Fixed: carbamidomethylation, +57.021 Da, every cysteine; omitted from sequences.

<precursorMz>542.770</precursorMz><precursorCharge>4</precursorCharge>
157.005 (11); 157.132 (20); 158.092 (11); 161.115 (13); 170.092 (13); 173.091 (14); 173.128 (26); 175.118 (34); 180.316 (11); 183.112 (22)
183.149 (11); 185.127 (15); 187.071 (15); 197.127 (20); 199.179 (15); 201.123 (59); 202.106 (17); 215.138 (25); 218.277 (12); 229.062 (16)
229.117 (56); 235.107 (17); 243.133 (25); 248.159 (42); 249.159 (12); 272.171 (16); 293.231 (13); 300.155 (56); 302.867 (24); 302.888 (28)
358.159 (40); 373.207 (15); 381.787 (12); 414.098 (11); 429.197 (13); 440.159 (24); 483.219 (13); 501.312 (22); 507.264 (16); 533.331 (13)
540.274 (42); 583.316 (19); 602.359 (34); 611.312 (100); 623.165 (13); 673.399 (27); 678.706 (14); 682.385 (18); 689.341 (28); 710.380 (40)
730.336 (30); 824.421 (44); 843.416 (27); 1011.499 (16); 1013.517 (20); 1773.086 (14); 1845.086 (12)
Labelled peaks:
248.159 → y2+ +TK
730.336 → y6+
843.416 → y7+ +I
1013.517 → y9+ +GI
507.264 → y9++
540.274 → b4+
611.312 → b5+ +A
710.380 → b6+ +V
824.421 → b7+ +N
583.316 → a5+
682.385 → a6+
300.155 → VEA internal
First choice: [Delta:H(2)C(2)]-ERVEAVNMAEGIIHDTETK (60%)

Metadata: The sample material stems from Mus musculus. The sample: treatment: anti-DBT antibody pull-down. The enzyme used for digestion was trypsin. MS2 spectra: HCD, acquired on Q Exactive.